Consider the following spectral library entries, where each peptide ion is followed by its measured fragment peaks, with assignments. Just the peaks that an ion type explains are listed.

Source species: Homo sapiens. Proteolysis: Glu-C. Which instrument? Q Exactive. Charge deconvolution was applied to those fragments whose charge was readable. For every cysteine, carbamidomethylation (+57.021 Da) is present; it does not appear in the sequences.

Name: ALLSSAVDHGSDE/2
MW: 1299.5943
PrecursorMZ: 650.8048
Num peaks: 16
102.055 10 imm(E)
110.072 14 imm(H)
130.050 7 y1-H2O
148.060 23 y1
157.134 100 a2
185.129 100 b2
298.213 13 b3
472.276 6 b5
544.200 28 y5
659.227 21 y6
758.297 13 y7
829.333 16 y8
916.365 30 y9
985.384 10 y10-H2O
1003.396 63 y10
1116.483 28 y11
P(correct): 99%

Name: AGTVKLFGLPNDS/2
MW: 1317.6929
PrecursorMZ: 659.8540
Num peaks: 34
101.071 2 a2
106.050 4 y1
120.081 9 imm(F)
129.066 3 b2
203.066 7 y2-H2O
212.103 62 b3-H2O
221.077 8 y2
228.170 2 int(VK)
230.078 10 int(ND)
230.114 8 b3
301.187 3 a4
311.171 11 b4-H2O
317.109 5 y3-H2O
318.092 2 y3-NH3
318.181 7 int(LFG)
327.130 70 int(PND)
329.182 7 b4
335.120 8 y3
414.162 11 y4-H2O
415.145 31 y4-NH3
431.266 5 int(LFGL)
432.173 100 y4
446.275 4 int(KLFG)
457.278 4 b5
552.351 8 b6-H2O
570.361 14 b6
699.417 2 b7-H2O
717.429 7 b7
756.441 4 b8-H2O
774.451 13 b8
859.541 6 a9
869.524 13 b9-H2O
887.535 47 b9
990.527 2 y9
P(correct): 99%